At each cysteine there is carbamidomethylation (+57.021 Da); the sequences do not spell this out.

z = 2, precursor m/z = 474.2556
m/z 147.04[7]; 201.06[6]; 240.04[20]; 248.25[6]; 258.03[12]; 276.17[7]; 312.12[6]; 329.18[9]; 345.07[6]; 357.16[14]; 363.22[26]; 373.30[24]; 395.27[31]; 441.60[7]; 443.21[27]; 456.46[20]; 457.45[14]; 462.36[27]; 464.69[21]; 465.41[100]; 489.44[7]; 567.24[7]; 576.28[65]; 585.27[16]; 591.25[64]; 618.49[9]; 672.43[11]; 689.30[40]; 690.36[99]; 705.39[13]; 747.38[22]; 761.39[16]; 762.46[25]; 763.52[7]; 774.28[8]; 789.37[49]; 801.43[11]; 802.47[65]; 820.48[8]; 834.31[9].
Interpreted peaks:
147.04  y1 +K
276.17  y2 +E
363.22  y3 +S
462.36  y4 +V
591.25  y5 +E
690.36  y6 +V
789.37  y7 +V
395.27  y7++
258.03  b3 +GTV
357.16  b4 +V
585.27  b6 +EV
801.43  b8 +SE
345.07  y3-H2O
240.04  b3-H2O
567.24  b6-H2O
329.18  a4
465.41  prec-H2O++
Assignment: GTVVEVSEK
Assignment confidence: 0.99
Mods: none | Calculated monoisotopic mass: 946.4971 Da | Bond coverage: 7 of 8 | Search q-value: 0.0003 | Source protein: Uncharacterized protein (OsJ_29312, B9G3I1) | Position in protein: 1068-1076 | Neutral mass: 946.497 Da | Stretches of unproven order: G1-T2

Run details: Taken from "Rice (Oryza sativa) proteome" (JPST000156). Taxon: Oryza sativa. Recorded for this sample: material: undifferentiated cultured cells; extract: tryptic digest. Cleaved with trypsin. Measured on LTQ Orbitrap. Low-resolution MS/MS; allow 0.5 m/z on fragment masses.